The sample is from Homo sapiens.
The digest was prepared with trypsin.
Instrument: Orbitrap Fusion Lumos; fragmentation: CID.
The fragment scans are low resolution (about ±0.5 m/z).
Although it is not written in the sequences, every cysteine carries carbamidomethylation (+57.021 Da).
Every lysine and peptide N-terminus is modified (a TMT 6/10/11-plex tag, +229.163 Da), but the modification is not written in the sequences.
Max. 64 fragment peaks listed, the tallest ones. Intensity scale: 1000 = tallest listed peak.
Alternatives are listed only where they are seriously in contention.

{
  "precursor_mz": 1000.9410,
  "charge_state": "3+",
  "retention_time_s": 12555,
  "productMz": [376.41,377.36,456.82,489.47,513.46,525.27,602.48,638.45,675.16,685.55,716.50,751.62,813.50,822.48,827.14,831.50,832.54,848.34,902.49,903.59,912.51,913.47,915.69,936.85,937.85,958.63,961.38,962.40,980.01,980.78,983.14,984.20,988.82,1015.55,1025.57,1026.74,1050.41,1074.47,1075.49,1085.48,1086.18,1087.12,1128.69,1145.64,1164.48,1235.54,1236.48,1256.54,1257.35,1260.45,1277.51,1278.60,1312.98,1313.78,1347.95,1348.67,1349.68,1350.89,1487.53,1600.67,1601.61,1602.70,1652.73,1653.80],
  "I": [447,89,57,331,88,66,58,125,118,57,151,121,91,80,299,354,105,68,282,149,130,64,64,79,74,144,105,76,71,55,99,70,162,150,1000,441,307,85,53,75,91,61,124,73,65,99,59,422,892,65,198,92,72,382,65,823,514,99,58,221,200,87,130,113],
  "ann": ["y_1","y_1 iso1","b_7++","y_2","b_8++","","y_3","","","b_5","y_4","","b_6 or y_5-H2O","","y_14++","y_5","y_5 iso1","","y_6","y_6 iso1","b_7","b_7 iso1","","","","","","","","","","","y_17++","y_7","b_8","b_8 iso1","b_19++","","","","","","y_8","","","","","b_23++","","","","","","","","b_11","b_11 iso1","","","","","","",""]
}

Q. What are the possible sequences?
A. GIEGVQVIPLIPGAGEIIIADNIIK (prob. 0.99)

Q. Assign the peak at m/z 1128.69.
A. At m/z 1128.69 the ion is y_8, which denotes the last 8 residues (IIADNIIK), charge 1+.

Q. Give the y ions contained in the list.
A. y1, y2, y3, y4, y5, y6, y7, y8, y14 and y17.